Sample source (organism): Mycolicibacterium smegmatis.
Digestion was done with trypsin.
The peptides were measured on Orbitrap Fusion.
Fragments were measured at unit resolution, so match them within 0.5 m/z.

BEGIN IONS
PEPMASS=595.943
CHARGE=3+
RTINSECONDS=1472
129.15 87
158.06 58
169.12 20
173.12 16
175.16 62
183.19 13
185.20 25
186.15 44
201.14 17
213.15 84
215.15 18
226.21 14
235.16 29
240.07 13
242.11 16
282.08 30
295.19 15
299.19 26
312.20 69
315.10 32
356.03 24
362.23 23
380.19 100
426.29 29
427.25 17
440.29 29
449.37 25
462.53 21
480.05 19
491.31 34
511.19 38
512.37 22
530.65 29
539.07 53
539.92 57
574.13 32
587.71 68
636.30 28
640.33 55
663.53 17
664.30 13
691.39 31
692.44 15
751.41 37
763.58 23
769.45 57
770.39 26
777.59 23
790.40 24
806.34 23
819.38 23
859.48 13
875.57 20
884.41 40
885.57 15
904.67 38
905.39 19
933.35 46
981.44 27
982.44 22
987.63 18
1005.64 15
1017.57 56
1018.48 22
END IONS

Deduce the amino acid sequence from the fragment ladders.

Precursor m/z = 595.943, charge = 3+, neutral mass = 1784.807 Da.

Here is the y series, read from the C-terminus and starting from water plus a proton (19.018):
y1 175.16: +156.14 = R
y2 312.20: +137.04 = H
y3 440.29: +128.09 = K/Q
y4 511.19: +70.90 = A
y5 640.33: +129.14 = E
y6 769.45: +129.12 = E
y7 884.41: +114.96 = D
y8 981.44: +97.03 = P
Last y -> MH+ (whole peptide): 804.37 = a stretch of undetermined residues

Reading from the N-terminal end, the b series starts at a proton (1.007):
b 380.19: +379.18 = a stretch of undetermined residues
b 691.39: +311.20 = a stretch of undetermined residues
b 1017.57: +326.18 = tentatively Y + Y

The complement of y 981.44 lies 113.99 from b 691.39: N

These singly charged ions give only part of the sequence: <gap 379.18><gap 311.20>NPDEEA(K/Q)HR.

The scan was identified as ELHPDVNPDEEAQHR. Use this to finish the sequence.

The gap of 379.18 is ELH, calculated 379.186.
The gap of 311.20 is PDV, calculated 311.148.
Calculated mass 1784.808 Da; observed 1784.807 Da.

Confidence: confident, 99%
Interpreted peaks: {"175.16": "y1", "215.15": "a2", "295.19": "y2-NH3", "312.20": "y2", "362.23": "b3-H2O", "380.19": "b3", "440.29": "y3", "491.31": "y8 2+", "511.19": "y4", "574.13": "b10 2+", "640.33": "y5", "691.39": "b6", "692.44": "b6 isotope", "769.45": "y6", "770.39": "y6 isotope", "806.34": "b14 2+", "884.41": "y7", "885.57": "y7 isotope", "981.44": "y8", "1017.57": "b9", "1018.48": "b9 isotope"}